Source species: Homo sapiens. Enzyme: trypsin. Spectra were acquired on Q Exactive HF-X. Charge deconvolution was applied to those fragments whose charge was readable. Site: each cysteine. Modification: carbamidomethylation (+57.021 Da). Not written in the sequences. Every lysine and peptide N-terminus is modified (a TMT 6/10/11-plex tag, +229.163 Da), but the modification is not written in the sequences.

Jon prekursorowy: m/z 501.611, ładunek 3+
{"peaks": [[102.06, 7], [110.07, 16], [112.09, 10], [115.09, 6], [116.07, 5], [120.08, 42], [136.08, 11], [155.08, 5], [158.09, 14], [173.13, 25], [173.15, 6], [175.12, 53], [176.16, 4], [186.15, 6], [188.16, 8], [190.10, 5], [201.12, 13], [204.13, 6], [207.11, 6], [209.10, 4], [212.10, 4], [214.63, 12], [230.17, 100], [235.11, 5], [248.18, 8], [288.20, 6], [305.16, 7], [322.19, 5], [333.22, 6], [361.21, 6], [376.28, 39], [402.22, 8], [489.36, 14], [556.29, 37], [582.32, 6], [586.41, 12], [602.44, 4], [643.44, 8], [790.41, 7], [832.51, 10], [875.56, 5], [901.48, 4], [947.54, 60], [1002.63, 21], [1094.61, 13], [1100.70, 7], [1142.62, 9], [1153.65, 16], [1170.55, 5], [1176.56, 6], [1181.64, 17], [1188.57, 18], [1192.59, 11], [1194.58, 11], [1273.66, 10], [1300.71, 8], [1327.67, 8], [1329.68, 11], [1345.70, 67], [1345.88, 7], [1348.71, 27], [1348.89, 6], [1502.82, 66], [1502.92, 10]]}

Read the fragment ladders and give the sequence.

Precursor: m/z 501.611; charge: 3+; neutral mass: 1501.811 Da.

y ladder as read from the C-terminus, with water plus a proton (19.018) as the base:
y1 175.12: +156.10 = R
y2 322.19: +147.07 = F
y4 556.29: +234.10 = a gap, perhaps A + Y, or F + S, or H + P
y 1142.62: +586.33 = a gap (residues unknown)
Final y -> MH+: 360.20 = M with the terminal +229.16

The b ladder begins at 1.007 (a proton) and is read from the N-terminus:
b1 361.21: +360.20 = M with the terminal +229.16
b 832.51: +471.30 = a gap, perhaps K(+229.16) + N
b 947.54: +115.03 = D
b 1094.61: +147.07 = F
b 1181.64: +87.03 = S
From the final b ion to the full peptide (MH+, water subtracted): 303.17 = a gap, perhaps F + R

Reading, N- to C-terminus: M<gap 471.30>DFSFR (unresolved stretches are given as masses).

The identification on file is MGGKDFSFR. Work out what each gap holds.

GGK(tmt) accounts for the 471.30 gap (calc. 471.301).
The whole peptide comes to 1501.812 Da, against 1501.811 measured.

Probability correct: 99%
Peaks accounted for: 175.12 y1 | 322.19 y2 | 556.29 y4 | 1142.62 y8 | 361.21 b1 | 832.51 b4 | 947.54 b5 | 1094.61 b6 | 1181.64 b7 | 158.09 y1-NH3 | 305.16 y2-NH3 | 582.32 b7-H2O^2 | 333.22 a1 | 1153.65 a7 | 1502.82 precursor | 112.09 Imm-R-NH3 | 120.08 Imm-F | 230.17 intact tag